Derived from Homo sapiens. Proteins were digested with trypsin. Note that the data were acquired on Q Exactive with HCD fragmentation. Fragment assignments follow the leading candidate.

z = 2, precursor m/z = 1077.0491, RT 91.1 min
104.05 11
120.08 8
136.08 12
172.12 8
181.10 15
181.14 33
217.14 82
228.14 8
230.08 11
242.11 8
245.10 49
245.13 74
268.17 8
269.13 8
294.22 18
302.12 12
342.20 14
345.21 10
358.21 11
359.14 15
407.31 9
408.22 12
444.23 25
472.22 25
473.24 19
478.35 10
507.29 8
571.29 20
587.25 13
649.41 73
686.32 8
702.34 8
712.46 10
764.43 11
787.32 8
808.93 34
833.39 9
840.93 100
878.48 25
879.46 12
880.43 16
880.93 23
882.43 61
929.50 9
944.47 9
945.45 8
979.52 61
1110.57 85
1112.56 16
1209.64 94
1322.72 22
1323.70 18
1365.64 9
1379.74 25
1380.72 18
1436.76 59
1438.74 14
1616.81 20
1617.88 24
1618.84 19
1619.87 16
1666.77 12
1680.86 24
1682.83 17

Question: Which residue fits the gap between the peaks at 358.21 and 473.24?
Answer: A gap of 115.03 fits aspartate (D), residue mass 115.03.

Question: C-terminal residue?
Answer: Arginine, i.e. R.

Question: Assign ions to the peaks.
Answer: y(1) +R(+6.02) at 181.14, y(2) +L at 294.22, y(3) +I at 407.31, y(4) +A at 478.35, y(6) +GN at 649.41, y(7) +D at 764.43, y(8) +N at 878.48, y(9) +T at 979.52, y(10) +M at 1110.57, y(11) +V at 1209.64, y(12) +I at 1322.72, y(13) +G at 1379.74, y(14) +G at 1436.76, y(16) +PM(+15.99) at 1680.86, y(16)^2 at 840.93, b(2) +ML at 245.13, b(3) +L at 358.21, b(4) +D at 473.24, b(9) at 944.47, y(16)-CH4SO^2 at 808.93, a(2) at 217.14, GGI internal at 228.14, ND internal at 230.08, PM(+15.99) internal at 245.10, PM(+15.99)G internal at 302.12, LLD internal at 342.20, PM(+15.99)GG internal at 359.14, PM(+15.99)GGI internal at 472.22, PM(+15.99)GGIV internal at 571.29, immonium M at 104.05

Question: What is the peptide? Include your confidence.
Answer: {"MLLDPM(+15.99)GGIVMTNDGNAILR(+6.02)": "secure, 99%"}